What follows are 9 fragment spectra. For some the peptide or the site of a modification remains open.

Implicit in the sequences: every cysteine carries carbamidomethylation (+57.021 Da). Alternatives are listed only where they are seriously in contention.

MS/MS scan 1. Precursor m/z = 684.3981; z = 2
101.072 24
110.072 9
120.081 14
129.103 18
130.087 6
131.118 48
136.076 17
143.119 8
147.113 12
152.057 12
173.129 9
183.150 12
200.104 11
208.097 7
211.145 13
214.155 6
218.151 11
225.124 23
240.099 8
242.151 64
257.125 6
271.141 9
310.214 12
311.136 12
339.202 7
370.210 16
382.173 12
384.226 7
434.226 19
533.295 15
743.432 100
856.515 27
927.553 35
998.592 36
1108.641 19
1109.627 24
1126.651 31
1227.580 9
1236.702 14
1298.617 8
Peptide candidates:
- LQQAALPIVSEAK [very strong]
Chemical formula: C61H106N16O19 | Calculated mass: 1366.7820 Da
Marked peaks: 147.113 y1 | 218.151 y2 | 434.226 y4 | 533.295 y5 | 743.432 y7 | 856.515 y8 | 927.553 y9 | 998.592 y10 | 1126.651 y11 | 242.151 b2 | 370.210 b3 | 129.103 y1-H2O | 130.087 y1-NH3 | 1108.641 y11-H2O | 1109.627 y11-NH3 | 1236.702 y12-H2O | 225.124 b2-NH3 | 214.155 a2 | 183.150 int(LP-CO) | 200.104 int(QA) | 211.145 int(LP) | 257.125 int(QQ) | 271.141 int(QAA) | 310.214 int(PIV) | 384.226 int(QAAL) | 101.072 Imm-Q

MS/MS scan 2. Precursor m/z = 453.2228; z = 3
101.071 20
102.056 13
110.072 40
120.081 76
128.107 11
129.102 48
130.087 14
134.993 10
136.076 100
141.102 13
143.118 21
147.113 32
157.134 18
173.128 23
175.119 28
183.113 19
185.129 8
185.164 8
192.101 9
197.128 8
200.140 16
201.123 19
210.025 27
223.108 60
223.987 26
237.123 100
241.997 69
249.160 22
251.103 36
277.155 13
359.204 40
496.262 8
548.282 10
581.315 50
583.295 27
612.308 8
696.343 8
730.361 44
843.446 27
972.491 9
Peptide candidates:
- TYSYLFSHPSR [very strong]
Chemical formula: C63H88N16O18 | Calculated mass: 1356.6463 Da
Marked peaks: 175.119 y1 | 359.204 y3 | 496.262 y4 | 583.295 y5 | 730.361 y6 | 843.446 y7 | 237.123 a2 | 223.108 int(YS-CO) | 249.160 int(YL-CO) | 251.103 int(YS) | 277.155 int(YL) | 110.072 Imm-H | 120.081 Imm-F | 136.076 Imm-Y

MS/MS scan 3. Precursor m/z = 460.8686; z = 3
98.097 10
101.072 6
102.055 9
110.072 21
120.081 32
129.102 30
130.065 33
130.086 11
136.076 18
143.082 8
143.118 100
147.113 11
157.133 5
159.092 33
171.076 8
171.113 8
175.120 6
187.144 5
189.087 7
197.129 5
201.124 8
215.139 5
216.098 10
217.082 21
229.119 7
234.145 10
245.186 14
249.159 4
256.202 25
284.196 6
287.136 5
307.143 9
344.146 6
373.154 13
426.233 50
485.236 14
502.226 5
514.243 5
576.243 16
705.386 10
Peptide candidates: unknown

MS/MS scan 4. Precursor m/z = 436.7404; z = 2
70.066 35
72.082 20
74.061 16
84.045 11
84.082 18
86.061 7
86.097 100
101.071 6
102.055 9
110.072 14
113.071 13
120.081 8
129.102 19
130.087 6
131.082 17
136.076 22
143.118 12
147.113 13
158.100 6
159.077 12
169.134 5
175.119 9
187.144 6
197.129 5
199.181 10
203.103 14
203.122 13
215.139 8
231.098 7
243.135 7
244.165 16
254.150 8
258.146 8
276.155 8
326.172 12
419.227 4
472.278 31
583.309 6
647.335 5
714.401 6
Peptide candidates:
- GTLEPVEK [moderate]
Marked peaks: 147.113 y1 | 276.155 y2 | 472.278 y4 | 714.401 y6 | 159.077 b2 | 129.102 y1-H2O | 130.087 y1-NH3 | 258.146 y2-H2O | 583.309 y5-H2O | 254.150 b3-H2O | 131.082 a2 | 244.165 a3 | 169.134 int(PV-CO) | 187.144 int(TL-CO) | 197.129 int(PV) | 215.139 int(TL) | 243.135 int(LE) | 326.172 int(EPV) | 70.066 Imm-P | 72.082 Imm-V | 74.061 Imm-T | 84.045 Imm-E-H2O | 84.082 Imm-K-NH3 | 86.097 Imm-L/I | 102.055 Imm-E

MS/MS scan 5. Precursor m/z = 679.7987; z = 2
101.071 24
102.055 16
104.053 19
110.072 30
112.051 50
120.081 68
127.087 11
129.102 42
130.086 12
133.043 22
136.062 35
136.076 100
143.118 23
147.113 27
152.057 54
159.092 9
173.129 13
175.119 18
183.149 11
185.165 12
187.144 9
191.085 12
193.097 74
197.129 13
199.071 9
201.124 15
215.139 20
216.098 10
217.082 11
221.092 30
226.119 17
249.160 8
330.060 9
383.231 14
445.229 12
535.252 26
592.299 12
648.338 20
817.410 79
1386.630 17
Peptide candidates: no peptide assigned

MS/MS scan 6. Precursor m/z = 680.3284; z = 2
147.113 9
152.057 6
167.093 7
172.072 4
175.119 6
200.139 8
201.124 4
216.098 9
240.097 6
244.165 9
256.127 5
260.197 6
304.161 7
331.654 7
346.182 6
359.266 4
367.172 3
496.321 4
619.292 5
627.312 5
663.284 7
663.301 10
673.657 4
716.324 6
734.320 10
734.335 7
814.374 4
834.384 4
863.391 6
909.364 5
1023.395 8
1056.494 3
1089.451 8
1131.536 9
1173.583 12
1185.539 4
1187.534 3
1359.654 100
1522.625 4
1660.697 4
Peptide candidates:
- ADQDRLDLEER [moderate]
Marked peaks: 175.119 y1 | 304.161 y2 | 1173.583 y9 | 814.374 b7 | 1056.494 b9 | 1185.539 b10 | 1359.654 precursor

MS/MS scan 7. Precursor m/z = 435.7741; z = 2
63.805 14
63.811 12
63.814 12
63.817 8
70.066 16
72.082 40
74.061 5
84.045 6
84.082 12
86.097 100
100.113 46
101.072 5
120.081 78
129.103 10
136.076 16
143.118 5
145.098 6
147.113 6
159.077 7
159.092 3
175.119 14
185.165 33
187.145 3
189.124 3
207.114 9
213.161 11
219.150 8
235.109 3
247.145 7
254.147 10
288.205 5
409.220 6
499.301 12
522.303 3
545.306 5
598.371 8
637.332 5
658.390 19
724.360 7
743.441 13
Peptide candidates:
- VILQELR [very weak]
Marked peaks: 175.119 y1 | 288.205 y2 | 545.306 y4 | 658.390 y5 | 213.161 b2 | 185.165 a2 | 72.082 Imm-V | 84.045 Imm-E-H2O | 86.097 Imm-L/I | 101.072 Imm-Q

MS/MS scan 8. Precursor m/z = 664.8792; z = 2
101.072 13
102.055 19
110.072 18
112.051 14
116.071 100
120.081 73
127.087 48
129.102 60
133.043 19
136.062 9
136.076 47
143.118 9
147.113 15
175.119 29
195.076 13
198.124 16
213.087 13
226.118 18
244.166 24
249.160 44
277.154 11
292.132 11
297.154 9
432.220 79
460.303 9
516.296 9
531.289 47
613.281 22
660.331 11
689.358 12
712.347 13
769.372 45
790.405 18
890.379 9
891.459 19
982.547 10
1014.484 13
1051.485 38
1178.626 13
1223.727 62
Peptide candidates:
- KGSLLLGEVQER [moderate]
Marked peaks: 175.119 y1 | 432.220 y3 | 531.289 y4 | 660.331 y5 | 101.072 Imm-Q | 102.055 Imm-E

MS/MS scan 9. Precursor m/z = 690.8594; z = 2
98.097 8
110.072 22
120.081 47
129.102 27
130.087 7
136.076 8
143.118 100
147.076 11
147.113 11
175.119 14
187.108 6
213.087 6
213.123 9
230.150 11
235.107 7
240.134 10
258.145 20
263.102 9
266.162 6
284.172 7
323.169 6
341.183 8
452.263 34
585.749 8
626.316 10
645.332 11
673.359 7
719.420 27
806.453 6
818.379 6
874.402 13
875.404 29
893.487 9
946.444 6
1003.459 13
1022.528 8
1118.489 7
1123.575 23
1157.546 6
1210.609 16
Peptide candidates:
- KETSKLFNEER [moderate]
Marked peaks: 175.119 y1 | 1022.528 y8 | 1123.575 y9 | 258.145 b2 | 240.134 b2-H2O | 341.183 b3-H2O | 230.150 a2 | 120.081 Imm-F

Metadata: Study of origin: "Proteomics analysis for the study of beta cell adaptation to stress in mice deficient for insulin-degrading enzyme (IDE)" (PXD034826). In terms of species, the sample is from Mus musculus. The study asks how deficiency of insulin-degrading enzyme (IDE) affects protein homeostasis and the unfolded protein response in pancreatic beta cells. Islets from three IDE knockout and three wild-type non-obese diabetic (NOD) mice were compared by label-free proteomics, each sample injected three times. Protease for the digest: trypsin. For these measurements the instrument was timsTOF. Fragment peaks have been charge-reduced to 1+ wherever their charge could be determined.